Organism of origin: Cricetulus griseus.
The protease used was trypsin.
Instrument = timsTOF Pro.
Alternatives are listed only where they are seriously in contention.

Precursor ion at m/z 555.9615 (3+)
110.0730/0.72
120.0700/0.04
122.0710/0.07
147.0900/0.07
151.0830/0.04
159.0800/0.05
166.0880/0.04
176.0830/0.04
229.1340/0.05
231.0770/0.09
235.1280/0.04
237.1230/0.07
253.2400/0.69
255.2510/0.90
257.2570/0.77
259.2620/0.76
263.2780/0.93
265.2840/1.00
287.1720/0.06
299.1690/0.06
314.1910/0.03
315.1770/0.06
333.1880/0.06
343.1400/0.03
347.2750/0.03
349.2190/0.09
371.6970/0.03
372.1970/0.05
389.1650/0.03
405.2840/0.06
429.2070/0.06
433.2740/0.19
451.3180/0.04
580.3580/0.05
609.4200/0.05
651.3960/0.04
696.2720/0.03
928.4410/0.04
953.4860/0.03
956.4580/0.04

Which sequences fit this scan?
[+304.2071]-QHGDDASAEK[+304.2071] 0.99

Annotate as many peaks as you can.
mz,ion
110.0730,imm H
371.6970,b4^2
405.2840,a1
429.2070,b5^2
433.2740,b1
451.3180,y1
580.3580,y2
651.3960,y3
928.4410,b6

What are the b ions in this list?
b1, b4, b5 and b6.

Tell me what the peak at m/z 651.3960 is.
m/z 651.3960 is identified as y3, representing the last 3 residues (AEK), charge 1+.

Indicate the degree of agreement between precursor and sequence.
Taking 555.9611 as the calculated m/z, the error equals +0.7 ppm.